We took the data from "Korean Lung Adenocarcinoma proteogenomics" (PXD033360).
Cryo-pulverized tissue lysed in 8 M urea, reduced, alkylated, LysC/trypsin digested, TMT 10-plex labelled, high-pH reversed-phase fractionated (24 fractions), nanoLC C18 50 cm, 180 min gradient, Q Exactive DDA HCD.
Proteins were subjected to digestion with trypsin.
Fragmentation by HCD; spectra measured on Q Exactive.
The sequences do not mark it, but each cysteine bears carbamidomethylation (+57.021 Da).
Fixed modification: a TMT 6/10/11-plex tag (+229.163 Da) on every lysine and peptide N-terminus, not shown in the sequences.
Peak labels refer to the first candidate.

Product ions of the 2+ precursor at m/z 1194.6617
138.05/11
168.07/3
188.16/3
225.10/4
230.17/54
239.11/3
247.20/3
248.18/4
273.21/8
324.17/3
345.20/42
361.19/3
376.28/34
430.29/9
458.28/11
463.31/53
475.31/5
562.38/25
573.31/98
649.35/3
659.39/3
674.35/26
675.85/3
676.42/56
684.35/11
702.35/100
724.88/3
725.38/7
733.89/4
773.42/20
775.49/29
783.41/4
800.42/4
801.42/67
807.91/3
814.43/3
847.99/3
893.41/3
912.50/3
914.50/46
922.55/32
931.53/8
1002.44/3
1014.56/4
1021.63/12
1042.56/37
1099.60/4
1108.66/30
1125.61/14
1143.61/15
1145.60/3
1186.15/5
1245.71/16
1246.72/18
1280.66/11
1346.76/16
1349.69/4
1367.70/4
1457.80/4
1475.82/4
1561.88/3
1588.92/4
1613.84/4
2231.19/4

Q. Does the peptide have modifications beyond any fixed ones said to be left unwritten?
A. None.

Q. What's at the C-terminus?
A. K, lysine.

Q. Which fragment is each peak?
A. 376.28 is y1, 463.31 is y2, 562.38 is y3, 676.42 is y4, 775.49 is y5, 922.55 is y6, 1021.63 is y7, 1108.66 is y8, 1245.71 is y9, 1346.76 is y10, 345.20 is b1, 458.28 is b2, 573.31 is b3, 702.35 is b4, 801.42 is b5, 914.50 is b6, 1042.56 is b7, 1143.61 is b8, 1280.66 is b9, 1367.70 is b10, 684.35 is b10++, 733.89 is b11++, 1613.84 is b12, 659.39 is y4-NH3, 1457.80 is y11-NH3, 783.41 is b5-H2O, 1125.61 is b8-H2O, 1349.69 is b10-H2O, 675.85 is b10-NH3++, 724.88 is b11-H2O++, 430.29 is a2, 674.35 is a4, 773.42 is a5, 1014.56 is a7, 1186.15 is prec-NH3++, 225.10 is int HS, 239.11 is int TH, 324.17 is int HSV, 361.19 is int FVN, 230.17 is cleaved tag, 1246.72 is y9 iso1

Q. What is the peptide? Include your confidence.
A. DLDEVLQTHSVFVNVSK [almost certain]

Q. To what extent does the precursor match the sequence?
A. Theoretical m/z = 1194.6624, thus error = -0.6 ppm.

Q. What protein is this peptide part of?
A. Ribosome maturation protein SBDS (SBDS, Q9Y3A5), residues 46 to 62.